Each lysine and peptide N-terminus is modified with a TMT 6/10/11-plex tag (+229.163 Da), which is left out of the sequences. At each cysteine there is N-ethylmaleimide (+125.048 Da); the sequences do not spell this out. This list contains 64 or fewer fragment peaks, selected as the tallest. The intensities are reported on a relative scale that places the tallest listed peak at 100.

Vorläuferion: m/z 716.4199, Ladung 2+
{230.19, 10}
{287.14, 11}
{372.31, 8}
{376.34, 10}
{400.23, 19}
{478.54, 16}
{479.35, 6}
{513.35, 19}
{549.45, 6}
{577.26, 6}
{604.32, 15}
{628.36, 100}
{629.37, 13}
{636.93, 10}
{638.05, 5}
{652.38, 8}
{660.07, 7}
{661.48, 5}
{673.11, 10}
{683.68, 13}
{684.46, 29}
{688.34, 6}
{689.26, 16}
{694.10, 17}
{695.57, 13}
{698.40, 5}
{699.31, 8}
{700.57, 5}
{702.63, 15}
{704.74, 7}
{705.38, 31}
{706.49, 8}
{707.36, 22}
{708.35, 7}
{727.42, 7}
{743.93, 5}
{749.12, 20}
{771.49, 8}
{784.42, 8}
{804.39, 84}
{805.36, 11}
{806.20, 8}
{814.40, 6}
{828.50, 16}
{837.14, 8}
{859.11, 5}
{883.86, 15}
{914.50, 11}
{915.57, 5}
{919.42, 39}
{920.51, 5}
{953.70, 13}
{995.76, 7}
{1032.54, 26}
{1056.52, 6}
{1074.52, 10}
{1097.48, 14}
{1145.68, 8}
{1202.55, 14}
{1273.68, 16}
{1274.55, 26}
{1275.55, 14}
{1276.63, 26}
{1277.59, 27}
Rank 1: GLLDVTCK
Probability: 99%
Mods: only the fixed ones
Calculated mass: 1430.8209 Da
Backbone bonds with an ion: 7 of 7
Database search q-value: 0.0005
Peak annotations: y1 at 376.34 | y2 at 604.32 | y3 at 705.38 | y4 at 804.39 | y5 at 919.42 | y6 at 1032.54 | y7 at 1145.68 | b1 at 287.14 | b2 at 400.23 | b3 at 513.35 | b4 at 628.36 | b5 at 727.42 | b6 at 828.50 | b7 at 1056.52 | y3-17 at 688.34 | a2 at 372.31 | precursor-18^2 at 707.36 | b4 13C at 629.37 | y3 13C at 706.49 | y4 13C at 805.36 | y5 13C at 920.51

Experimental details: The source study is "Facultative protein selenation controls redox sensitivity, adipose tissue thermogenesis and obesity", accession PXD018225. The sample was prepared from Mus musculus. The proteins had been digested by trypsin. The instrument was LTQ Orbitrap Velos, and the fragmentation method was CID. Fragments were measured at unit resolution, so match them within 0.5 m/z.